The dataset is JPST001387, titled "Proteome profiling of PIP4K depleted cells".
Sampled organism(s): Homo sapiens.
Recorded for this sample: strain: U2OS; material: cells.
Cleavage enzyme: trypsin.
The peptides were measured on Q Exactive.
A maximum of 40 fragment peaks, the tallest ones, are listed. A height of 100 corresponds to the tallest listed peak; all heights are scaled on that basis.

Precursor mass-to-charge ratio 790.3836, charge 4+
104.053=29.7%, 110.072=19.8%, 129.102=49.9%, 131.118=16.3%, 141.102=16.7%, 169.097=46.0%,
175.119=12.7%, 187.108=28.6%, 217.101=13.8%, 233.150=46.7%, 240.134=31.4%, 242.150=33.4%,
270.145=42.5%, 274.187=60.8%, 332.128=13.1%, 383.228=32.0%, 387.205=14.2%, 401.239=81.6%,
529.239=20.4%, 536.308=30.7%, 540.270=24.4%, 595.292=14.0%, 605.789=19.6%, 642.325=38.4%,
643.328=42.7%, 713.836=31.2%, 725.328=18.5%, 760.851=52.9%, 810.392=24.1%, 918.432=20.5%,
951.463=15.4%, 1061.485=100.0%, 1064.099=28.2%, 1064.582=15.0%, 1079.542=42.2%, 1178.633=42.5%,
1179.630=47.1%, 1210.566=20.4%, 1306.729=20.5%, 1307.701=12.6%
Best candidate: DVMQNHLLQMLCLVAMEKPASTNSDDVR
Probability correct: 0.90
Also possible: n/a
Mods: none
Precursor error: +0.8 ppm
Cleavages seen: 12 of 27
Species: Homo sapiens
Neutral mass: 3157.505 Da
Peak assignments: 175.119 = y1, 274.187 = y2, 1061.485 = y10, 595.292 = y11 2+, 725.328 = y13 2+, 760.851 = y14 2+, 810.392 = y15 2+, 918.432 = y17 2+, 951.463 = b8, 1079.542 = b9, 540.270 = b9 2+, 1210.566 = b10, 605.789 = b10 2+, 713.836 = b12 2+, 187.108 = a2, 141.102 = internal-PA-CO, 169.097 = internal-PA, 217.101 = internal-LC, 242.150 = internal-LQ, 332.128 = internal-AME, 387.205 = internal-CLVA, 104.053 = M immonium, 110.072 = H immonium